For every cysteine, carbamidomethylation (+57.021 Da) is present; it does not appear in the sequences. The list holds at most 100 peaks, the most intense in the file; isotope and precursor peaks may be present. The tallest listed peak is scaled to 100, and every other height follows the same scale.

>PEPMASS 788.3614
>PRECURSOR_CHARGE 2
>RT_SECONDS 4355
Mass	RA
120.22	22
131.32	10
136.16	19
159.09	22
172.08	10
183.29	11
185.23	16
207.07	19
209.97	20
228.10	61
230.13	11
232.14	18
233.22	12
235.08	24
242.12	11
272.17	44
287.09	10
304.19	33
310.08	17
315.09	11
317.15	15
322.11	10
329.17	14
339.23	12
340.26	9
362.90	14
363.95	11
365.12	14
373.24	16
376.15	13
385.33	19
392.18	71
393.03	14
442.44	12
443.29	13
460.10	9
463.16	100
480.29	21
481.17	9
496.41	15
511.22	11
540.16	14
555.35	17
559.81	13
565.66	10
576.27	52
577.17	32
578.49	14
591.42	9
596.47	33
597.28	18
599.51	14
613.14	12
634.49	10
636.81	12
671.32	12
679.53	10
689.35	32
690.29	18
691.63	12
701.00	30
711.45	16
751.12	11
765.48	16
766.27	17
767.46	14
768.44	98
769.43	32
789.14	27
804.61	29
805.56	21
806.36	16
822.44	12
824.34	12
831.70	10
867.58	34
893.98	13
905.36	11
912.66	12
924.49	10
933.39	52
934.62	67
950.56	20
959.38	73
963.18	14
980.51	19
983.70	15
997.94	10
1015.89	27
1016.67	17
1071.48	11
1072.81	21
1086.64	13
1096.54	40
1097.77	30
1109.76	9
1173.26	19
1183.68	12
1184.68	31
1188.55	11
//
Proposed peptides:
#1 ASSFSYEDLLACGR - 99%
Modifications: only the fixed ones
Elemental formula: C67H102N18O24S
Share of listed intensity explained: 28%
Source protein: 3-hydroxydecanoyl-[acyl-carrier-protein] dehydratase (fabA, A0A1S1P7Z1)
Residues: 16-29
Protein's organism: Methylorubrum extorquens
Residues whose order the peaks leave open: A1-S2, S3-F4, E7-D8, G13-R14
Explained peaks:
| m/z | ion |
|---|---|
| 463.16 | y4 |
| 392.18 | y3 |
| 228.10 | b3-H2O |
| 576.27 | y5 |
| 933.39 | y8 |
| 1096.54 | y9 |
| 689.35 | y6 |
| 1184.68 | b11 |
| 120.22 | Imm-F |
| 159.09 | b2 |
| 480.29 | b5 |
| 136.16 | Imm-Y |
| 232.14 | y2 |
| 690.29 | y6 M+1 |
| 393.03 | y3 M+1 |
| 1183.68 | y10 |
| 481.17 | b5 M+1 |

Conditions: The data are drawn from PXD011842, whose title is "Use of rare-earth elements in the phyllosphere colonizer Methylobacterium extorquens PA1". Organism of origin: Methylorubrum extorquens PA1. Recorded for this sample: strain: PA1; material: bacterial cells. The digesting enzyme was trypsin. The spectra come from Orbitrap Fusion, and fragmentation was by HCD. MS2 resolution: low (0.5 m/z tolerance).